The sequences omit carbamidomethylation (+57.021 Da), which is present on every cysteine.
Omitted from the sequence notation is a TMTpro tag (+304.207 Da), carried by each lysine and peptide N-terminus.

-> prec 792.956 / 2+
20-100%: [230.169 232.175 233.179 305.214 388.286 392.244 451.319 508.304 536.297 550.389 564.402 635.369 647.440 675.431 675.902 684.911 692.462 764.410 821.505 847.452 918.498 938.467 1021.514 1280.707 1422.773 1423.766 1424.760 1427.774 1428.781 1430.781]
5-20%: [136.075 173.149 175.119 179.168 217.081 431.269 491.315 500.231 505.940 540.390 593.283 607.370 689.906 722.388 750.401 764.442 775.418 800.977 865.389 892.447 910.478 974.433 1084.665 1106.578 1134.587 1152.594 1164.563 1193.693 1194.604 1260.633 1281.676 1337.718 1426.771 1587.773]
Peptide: SGSVEEQLK (99%)
Matched intensity: 32%; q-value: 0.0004; Protein: NAD(P)H oxidoreductase RTN4IP1, mitochondrial (RTN4IP1, Q8WWV3); Neutral mass: 1583.897 Da; Stretches of unproven order: G2-S3
Matched peaks: 305.21 intact tag, 392.24 b1, 451.32 y1, 508.30 a3, 536.30 b3, 564.40 y2, 607.37 a4, 635.37 b4, 675.43 y3-NH3, 692.46 y3, 764.41 b5, 821.51 y4, 1021.51 b7, 1134.59 b8

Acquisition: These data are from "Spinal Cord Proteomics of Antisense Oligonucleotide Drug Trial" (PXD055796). Species of origin: Homo sapiens. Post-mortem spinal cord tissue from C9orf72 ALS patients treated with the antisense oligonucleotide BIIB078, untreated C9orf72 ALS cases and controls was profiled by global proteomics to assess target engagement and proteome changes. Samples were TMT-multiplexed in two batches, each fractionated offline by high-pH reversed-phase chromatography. Experimental condition: run type: fraction series; material: spinal cord tissue; extract: high-pH reversed-phase peptide fraction; fraction: 62. Peptides were generated by digestion with trypsin. Acquisition details: instrument Orbitrap Astral, fragmentation HCD.